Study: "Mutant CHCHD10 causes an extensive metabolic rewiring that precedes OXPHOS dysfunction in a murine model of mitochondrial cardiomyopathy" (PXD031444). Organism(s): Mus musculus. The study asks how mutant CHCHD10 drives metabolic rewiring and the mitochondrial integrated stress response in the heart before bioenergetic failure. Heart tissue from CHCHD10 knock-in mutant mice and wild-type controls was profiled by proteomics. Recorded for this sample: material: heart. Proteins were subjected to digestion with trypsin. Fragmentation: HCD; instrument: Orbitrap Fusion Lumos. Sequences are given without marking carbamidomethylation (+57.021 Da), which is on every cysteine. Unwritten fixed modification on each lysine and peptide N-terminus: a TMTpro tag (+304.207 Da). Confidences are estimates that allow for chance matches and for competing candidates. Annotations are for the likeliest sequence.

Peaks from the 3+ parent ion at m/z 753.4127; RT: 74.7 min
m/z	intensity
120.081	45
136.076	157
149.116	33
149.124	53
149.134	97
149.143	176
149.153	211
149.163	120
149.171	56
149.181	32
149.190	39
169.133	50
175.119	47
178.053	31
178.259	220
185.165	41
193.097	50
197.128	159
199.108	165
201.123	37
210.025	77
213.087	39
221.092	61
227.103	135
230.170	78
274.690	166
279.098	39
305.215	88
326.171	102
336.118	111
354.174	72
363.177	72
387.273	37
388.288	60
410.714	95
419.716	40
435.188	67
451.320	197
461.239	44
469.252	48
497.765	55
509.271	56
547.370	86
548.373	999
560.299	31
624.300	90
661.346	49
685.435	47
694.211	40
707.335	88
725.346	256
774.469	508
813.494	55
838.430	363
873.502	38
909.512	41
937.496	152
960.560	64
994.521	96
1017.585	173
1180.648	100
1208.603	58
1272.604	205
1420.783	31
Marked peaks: 451.320 y1 +K, 548.373 y2 +P, 274.690 y2^2, 774.469 y4 +PE, 509.271 b2 +GM(ox), 624.300 b3 +N(deam), 725.346 b4 +T, 838.430 b5 +L, 937.496 b6 +V, 994.521 b7 +G, 1272.604 b9 +YD, 560.299 b3-CH4SO, 661.346 b4-CH4SO, 707.335 b4-H2O, 873.502 b6-CH4SO, 1208.603 b9-CH4SO, 169.133 int VP-CO, 193.097 int GY-CO, 197.128 int VP, 199.108 int PE-CO, 221.092 int GY, 227.103 int PE, 279.098 int YD, 326.171 int VPE, 336.118 int GYD, 435.188 int VGYD, 136.076 imm. Y, 305.215 whole tag
Leading candidate: GM(ox)N(deam)TLVGYDLVPEPK, probability 99%
Modified residues: oxidation on M2 and deamidation on N3
Chemical formula: C89[13C]14H166N18[15N]4O31S
Calculated mass: 2257.2161 Da
Mass error: +0.1 ppm
Bonds covered: 10 of 14
Protein match: Cytochrome c oxidase subunit 5A, mitochondrial (Cox5a, P12787)
Residues: 69-83